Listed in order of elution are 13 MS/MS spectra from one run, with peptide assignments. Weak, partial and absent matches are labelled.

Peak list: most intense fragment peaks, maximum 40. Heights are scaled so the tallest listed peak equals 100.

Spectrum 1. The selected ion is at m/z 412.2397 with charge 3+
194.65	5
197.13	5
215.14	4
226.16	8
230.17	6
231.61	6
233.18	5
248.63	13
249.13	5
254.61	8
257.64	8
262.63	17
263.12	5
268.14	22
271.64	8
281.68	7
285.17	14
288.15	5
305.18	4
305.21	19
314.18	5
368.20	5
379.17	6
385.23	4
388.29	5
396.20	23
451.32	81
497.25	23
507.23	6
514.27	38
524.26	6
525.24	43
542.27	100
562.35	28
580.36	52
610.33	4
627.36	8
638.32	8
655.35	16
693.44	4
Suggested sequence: QRQELEK(+304.21) (highly likely, 95%)
Chemical formula: C46[13C]7H92N14[15N]2O17
Calculated monoisotopic mass: 1233.7002 Da
Precursor error: -2.4 ppm
Order not shown by the fragments: Q1-R2, Q3-E4
Annotated peaks: y1++ 226.16; b4-H2O++ 262.63; b4-NH3++ 263.12; b2-NH3 268.14; b4++ 271.64; y2-H2O++ 281.68; b2 285.17; cleaved tag 305.21; a3 385.23; b3-NH3 396.20; y1 451.32; a4 514.27; b4-H2O 524.26; b4-NH3 525.24; b4 542.27; y2-H2O 562.35; y2 580.36; a5 627.36; b5-NH3 638.32; b5 655.35; y3 693.44

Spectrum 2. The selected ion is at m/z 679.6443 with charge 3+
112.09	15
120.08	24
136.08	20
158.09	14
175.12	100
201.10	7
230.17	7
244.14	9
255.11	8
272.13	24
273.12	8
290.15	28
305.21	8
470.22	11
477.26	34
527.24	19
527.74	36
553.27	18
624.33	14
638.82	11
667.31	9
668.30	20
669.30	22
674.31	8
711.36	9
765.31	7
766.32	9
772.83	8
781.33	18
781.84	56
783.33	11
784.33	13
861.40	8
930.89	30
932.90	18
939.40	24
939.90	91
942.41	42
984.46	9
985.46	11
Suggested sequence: (+304.21)-GDFSSAN(+0.98)NRDNTYN(+0.98)R (more likely than not, 65%); or (+304.21)-GDFSSAN(+0.98)NRDN(+0.98)TYNR (less likely, 30%)
Annotated peaks, assuming the first: imm. R-NH3 112.09; imm. F 120.08; imm. Y 136.08; y1-NH3 158.09; y1 175.12; y2-H2O 272.13; y2-NH3 273.12; y2 290.15; cleaved tag 305.21; b2 477.26; y8++ 527.24; b3 624.33; y5 668.30; b4 711.36; y6-H2O 765.31; y6 783.33; b7 984.46; b7 M+1 985.46

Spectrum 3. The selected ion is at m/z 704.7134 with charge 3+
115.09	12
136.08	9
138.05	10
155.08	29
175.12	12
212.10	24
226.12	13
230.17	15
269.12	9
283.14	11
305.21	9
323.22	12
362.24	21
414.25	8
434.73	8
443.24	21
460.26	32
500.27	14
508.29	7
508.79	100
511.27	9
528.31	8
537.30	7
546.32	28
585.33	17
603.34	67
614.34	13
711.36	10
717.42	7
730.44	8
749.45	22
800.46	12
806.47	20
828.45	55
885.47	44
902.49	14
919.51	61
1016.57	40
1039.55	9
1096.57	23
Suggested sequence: no peptide assigned

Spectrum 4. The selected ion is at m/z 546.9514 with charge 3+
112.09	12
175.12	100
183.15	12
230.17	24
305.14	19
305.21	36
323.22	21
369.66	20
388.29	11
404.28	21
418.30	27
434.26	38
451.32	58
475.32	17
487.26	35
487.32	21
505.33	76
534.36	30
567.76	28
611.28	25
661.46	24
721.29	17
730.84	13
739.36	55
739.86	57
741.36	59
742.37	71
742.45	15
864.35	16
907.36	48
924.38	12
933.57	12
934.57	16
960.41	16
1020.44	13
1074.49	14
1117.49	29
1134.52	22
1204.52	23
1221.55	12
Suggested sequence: (+304.21)-LSPLGEEM(+31.99)RDR (highly likely, 85%)
Chemical formula: C61[13C]7H116N18[15N]2O24S
Calculated monoisotopic mass: 1637.8368 Da
Precursor error: -2.7 ppm
Order not shown by the fragments: P3-L4, G5-E6, M8-D10
Annotated peaks: imm. R-NH3 112.09; y1 175.12; y4++ 305.14; cleaved tag 305.21; y5++ 369.66; b1 418.30; b2-H2O 487.32; b2 505.33; y9++ 567.76; y10++ 611.28; y5-NH3 721.29; y7-NH3 907.36; y7 924.38; y8-NH3 1020.44; y9-NH3 1117.49; y9 1134.52; y10-NH3 1204.52; y10 1221.55

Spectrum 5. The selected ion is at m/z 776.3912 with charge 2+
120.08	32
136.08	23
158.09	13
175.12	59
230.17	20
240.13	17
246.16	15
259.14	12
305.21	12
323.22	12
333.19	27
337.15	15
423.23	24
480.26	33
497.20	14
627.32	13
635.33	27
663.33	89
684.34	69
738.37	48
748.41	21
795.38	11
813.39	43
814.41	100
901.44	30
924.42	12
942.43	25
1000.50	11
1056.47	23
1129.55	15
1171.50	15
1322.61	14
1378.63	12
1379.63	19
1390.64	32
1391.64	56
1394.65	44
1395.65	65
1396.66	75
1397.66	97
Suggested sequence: (+304.21)-GNFN(+0.98)YVEFTR (highly likely, 95%)
Chemical formula: C65[13C]7H103N15[15N]2O21
Calculated monoisotopic mass: 1550.7690 Da
Precursor error: -0.7 ppm
Order not shown by the fragments: G1-N4, F8-T9
Annotated peaks: imm. F 120.08; imm. Y 136.08; y1-NH3 158.09; y1 175.12; y2-NH3 259.14; cleaved tag 305.21; y3 423.23; b4 738.37; y6 814.41; b5 901.44; b6 1000.50; b7 1129.55

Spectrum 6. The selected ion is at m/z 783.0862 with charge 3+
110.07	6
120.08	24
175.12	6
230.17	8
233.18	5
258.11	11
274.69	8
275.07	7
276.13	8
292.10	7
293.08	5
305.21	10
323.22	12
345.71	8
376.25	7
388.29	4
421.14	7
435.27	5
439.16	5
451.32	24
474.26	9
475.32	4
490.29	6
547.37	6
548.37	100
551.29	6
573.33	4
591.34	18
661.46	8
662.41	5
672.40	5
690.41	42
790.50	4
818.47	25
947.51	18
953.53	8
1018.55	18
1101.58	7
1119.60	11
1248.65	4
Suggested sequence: (+304.21)-ANTVQEATFQM(+31.99)ELPK(+304.21) (highly likely, 90%)
Chemical formula: C90[13C]14H169N21[15N]4O33S
Calculated monoisotopic mass: 2346.2386 Da
Precursor error: -0.8 ppm
Order not shown by the fragments: F9-Q10
Annotated peaks: imm. F 120.08; int(QE) 258.11; y2++ 274.69; int(M(+31.99)E-H2O) 275.07; int(FQ) 276.13; int(QM(+31.99)) 292.10; int(M(+31.99)E) 293.08; cleaved tag 305.21; b1 376.25; int(QM(+31.99)E) 421.14; int(FQM(+31.99)) 439.16; y1 451.32; b2 490.29; y2 548.37; b3-H2O 573.33; b3 591.34; y3 661.46; a4 662.41; b4-H2O 672.40; b4 690.41; y4 790.50; b5 818.47; b6 947.51; y5 953.53; b7 1018.55; b8-H2O 1101.58; b8 1119.60; b9-H2O 1248.65

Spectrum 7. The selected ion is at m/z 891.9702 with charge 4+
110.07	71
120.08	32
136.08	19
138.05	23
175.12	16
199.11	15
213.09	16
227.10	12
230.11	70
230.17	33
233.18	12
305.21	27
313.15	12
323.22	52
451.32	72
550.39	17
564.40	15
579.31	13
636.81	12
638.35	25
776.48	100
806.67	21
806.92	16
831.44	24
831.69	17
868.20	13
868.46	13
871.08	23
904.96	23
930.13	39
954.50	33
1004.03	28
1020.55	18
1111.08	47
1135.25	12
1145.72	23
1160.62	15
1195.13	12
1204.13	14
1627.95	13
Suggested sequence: (+304.21)-DTLMISRTPEVTC(+57.02)VVVDVSHEDPEVK(+304.21) selected as M+1 (highly likely, 90%)
Chemical formula: C141[13C]14H257N35[15N]4O51S2
Calculated monoisotopic mass: 3562.8508 Da
Order not shown by the fragments: D1-C13, V16-D17, E21-D22, P23-E24
Annotated peaks: imm. H 110.07; int(TP) 199.11; int(DP) 213.09; int(PE) 227.10; cleaved tag 305.21; y1 451.32; y2 550.39; y7++ 579.31; y4 776.48; b13++ 904.96; b22+++ 930.13; b14++ 954.50; b15++ 1004.03; y6 1020.55; b17++ 1111.08; b18++ 1160.62; b19-H2O++ 1195.13; b19++ 1204.13

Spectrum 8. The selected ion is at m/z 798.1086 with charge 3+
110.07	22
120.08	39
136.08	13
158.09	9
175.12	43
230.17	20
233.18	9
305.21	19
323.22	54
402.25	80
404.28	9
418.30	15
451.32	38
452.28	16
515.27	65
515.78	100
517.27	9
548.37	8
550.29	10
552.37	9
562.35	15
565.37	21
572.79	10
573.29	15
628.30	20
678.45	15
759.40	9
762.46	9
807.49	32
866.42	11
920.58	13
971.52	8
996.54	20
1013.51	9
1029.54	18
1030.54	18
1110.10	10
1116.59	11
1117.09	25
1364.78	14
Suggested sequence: (+304.21)-FLLELQISN(+0.98)NRLEDAGVR (almost certain, 99%)
Chemical formula: C99[13C]7H175N27[15N]2O33
Calculated monoisotopic mass: 2391.3083 Da
Precursor error: -1.8 ppm
Order not shown by the fragments: Q6-S8, N10-R11, L12-E13, A15-V17
Annotated peaks: imm. F 120.08; y1-NH3 158.09; y1 175.12; cleaved tag 305.21; y4 402.25; b1 452.28; y9++ 515.27; y5 517.27; b2 565.37; y10++ 572.79; y6-H2O 628.30; b3 678.45; y7 759.40; b4 807.49; b5 920.58; y9 1029.54; y9 M+1 1030.54

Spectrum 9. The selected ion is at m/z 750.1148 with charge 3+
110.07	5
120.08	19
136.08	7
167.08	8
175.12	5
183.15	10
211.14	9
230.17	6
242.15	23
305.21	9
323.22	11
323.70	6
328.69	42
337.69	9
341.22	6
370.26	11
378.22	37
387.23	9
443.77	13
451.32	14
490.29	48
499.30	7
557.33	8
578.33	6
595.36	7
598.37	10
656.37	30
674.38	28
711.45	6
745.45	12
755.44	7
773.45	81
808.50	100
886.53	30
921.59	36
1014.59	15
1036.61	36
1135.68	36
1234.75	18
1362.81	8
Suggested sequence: (+304.21)-GQPSVLQVVNLPIVERPV (highly likely, 90%)
Chemical formula: C96[13C]7H175N25[15N]2O28
Calculated monoisotopic mass: 2247.3275 Da
Precursor error: -2.2 ppm
Order not shown by the fragments: G1-Q2, P3-S4, N10-V18
Annotated peaks: int(LP-CO) 183.15; int(LP) 211.14; int(LQ) 242.15; cleaved tag 305.21; int(VLQ) 341.22; b2 490.29; int(PIVER) 595.36; b4-H2O 656.37; b4 674.38; a5 745.45; b5-H2O 755.44; b5 773.45; b6 886.53; b7 1014.59; y9 1036.61; y10 1135.68; y11 1234.75; y12 1362.81

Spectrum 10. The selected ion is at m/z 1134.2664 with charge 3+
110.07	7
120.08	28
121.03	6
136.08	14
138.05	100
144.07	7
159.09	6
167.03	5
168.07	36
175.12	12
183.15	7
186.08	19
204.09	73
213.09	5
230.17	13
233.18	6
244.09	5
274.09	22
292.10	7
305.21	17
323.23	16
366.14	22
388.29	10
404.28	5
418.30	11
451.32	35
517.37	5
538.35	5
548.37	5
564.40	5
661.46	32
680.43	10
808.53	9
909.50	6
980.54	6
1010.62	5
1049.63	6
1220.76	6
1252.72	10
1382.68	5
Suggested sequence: (+304.21)-IVYNN(+0.98)ADGTEINEVEVDPITTFPLK(+304.21) (about even, 60%); or (+304.21)-IVYN(+0.98)NADGTEINEVEVDPITTFPLK(+304.21) (about even, 40%)
Annotated peaks, assuming the first: imm. F 120.08; imm. Y 136.08; int(ADG) 244.09; cleaved tag 305.21; b1 418.30; y1 451.32; b2 517.37; y2 564.40; y3 661.46; b3 680.43; y4 808.53; b5 909.50; b6 980.54; y6 1010.62; y8 1220.76; b10 1382.68

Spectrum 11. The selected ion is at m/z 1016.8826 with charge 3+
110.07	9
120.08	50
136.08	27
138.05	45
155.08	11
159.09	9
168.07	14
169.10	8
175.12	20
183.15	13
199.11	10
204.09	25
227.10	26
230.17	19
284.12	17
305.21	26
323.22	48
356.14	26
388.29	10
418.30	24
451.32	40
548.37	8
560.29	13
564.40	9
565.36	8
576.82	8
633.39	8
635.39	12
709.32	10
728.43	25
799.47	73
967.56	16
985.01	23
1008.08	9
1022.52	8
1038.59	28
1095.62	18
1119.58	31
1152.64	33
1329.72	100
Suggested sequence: (+304.21)-LFYAPAAGGPEELVPIPGNTN(+0.98)YAILR (more likely than not, 75%); or (+304.21)-LFYAPAAGGPEELVPIPGN(+0.98)TNYAILR (less likely, 20%)
Annotated peaks, assuming the first: imm. F 120.08; imm. Y 136.08; int(GP) 155.08; int(AP) 169.10; y1 175.12; int(PE-CO) 199.11; int(PE) 227.10; int(GPE) 284.12; cleaved tag 305.21; int(PEE) 356.14; b1 418.30; y10++ 560.29; b2 565.36; y5 635.39; b3 728.43; b4 799.47; b6 967.56; y9 1022.52; b7 1038.59; b8 1095.62; y10 1119.58; b9 1152.64; y12 1329.72

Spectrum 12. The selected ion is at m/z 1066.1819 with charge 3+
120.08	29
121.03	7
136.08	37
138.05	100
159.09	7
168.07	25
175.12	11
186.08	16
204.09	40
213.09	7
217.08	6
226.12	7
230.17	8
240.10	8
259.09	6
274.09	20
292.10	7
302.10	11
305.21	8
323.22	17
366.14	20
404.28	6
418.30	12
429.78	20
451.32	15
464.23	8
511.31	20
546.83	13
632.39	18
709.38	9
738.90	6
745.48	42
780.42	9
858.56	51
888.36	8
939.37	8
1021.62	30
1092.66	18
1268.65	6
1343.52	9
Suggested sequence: (+304.21)-IVDILYATDEGFVIPDEGGPQEEQEE (highly likely, 90%)
Chemical formula: C135[13C]7H215N29[15N]2O52
Calculated monoisotopic mass: 3195.5308 Da
Precursor error: -2.2 ppm
Order not shown by the fragments: V2-D3, T8-I14, P15-G19, P20-E26
Annotated peaks: imm. F 120.08; imm. Y 136.08; y2-H2O 259.09; int(DEG) 302.10; cleaved tag 305.21; b1 418.30; b3 632.39; b4 745.48; b5 858.56; y7 888.36; b6 1021.62; b7 1092.66; y12 1343.52

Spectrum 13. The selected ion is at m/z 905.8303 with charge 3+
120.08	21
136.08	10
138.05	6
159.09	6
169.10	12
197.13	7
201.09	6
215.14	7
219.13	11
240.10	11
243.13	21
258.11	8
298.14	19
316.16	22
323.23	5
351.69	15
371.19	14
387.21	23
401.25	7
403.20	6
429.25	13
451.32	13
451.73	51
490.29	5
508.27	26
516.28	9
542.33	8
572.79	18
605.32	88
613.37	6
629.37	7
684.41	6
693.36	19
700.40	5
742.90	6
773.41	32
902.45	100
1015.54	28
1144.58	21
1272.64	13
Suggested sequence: (+304.21)-NADPAELEQIVLSPAFILAAESL (highly likely, 90%)
Chemical formula: C117[13C]7H200N26[15N]2O39
Calculated monoisotopic mass: 2714.4703 Da
Precursor error: -0.5 ppm
Order not shown by the fragments: N1-A2, P4-A5, I10-E21, S22-L23
Annotated peaks: imm. F 120.08; int(PA) 169.10; int(AE) 201.09; int(EL-CO) 215.14; y2 219.13; int(EQ-H2O) 240.10; int(EL) 243.13; int(EQ) 258.11; int(PAE) 298.14; int(PAF) 316.16; int(LEQ) 371.19; int(SPAF) 403.20; int(PAFI) 429.25; b2 490.29; int(PAFIL) 542.33; b3 605.32; int(PAFILA) 613.37; b5 773.41; b6 902.45; b7 1015.54; b8 1144.58; b9 1272.64

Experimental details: The sample is from Homo sapiens. Enzyme used for proteolysis: trypsin. How were the spectra acquired? On Orbitrap Exploris 480, using HCD.